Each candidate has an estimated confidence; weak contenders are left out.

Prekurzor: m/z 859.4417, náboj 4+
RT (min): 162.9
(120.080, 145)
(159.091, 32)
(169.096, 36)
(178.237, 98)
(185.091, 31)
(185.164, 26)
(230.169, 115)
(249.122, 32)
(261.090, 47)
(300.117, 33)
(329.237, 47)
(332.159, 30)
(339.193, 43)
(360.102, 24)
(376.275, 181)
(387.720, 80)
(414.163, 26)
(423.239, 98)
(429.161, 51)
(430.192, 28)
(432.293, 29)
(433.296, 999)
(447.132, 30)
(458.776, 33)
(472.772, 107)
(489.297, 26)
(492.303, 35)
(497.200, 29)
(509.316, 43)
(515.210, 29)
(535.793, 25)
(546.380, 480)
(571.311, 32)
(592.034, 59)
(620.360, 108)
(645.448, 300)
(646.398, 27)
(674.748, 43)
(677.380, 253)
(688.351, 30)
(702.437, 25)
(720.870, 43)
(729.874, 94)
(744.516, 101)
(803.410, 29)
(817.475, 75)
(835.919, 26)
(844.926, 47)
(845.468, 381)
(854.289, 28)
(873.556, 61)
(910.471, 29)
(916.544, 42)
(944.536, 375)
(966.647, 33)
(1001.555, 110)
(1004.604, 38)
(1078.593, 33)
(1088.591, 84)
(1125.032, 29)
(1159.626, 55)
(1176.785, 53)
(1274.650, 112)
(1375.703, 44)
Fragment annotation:
m/z 376.275: y1 +K(tmt)
m/z 433.296: y2 +G
m/z 546.380: y3 +L
m/z 645.448: y4 +V
m/z 744.516: y5 +V
m/z 873.556: y6 +E
m/z 1004.604: y7 +M
m/z 329.237: b1 +(tmt)-V
m/z 492.303: b2 +Y
m/z 620.360: b3 +Q
m/z 677.380: b4 +G
m/z 845.468: b6 +PA
m/z 944.536: b7 +V
m/z 1001.555: b8 +G
m/z 1088.591: b9 +S
m/z 1159.626: b10 +A
m/z 1274.650: b11 +D
m/z 1375.703: b12 +T
m/z 817.475: a6
m/z 916.544: a7
m/z 169.096: internal PA
m/z 249.122: internal TF
m/z 261.090: internal ME
m/z 360.102: internal DED
m/z 447.132: internal SDED
m/z 120.080: F immonium
m/z 230.169: cleaved tag
Call: (tmt)-VYQGPAVGSADTTFTLSDEDFMEVVLGK(tmt), very high, 99%
Chemical formula: C148[13C]8H242N32[15N]2O50S
Theoretical neutral mass: 3433.7369 Da
Error: +0.2 ppm
Share of listed intensity explained: 73%
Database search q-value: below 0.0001
Protein match: Hydroxysteroid 17-beta dehydrogenase 4 (HSD17B4, A0ABI7YI61)
Protein positions: 704-731
Species: Felis catus
Order not shown by the fragments: P5-A6, T13-F21

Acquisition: The sample was prepared from Felis catus. The sample: material: kidney cortex. Protein digestion was performed with trypsin. MS used: Orbitrap Fusion Lumos.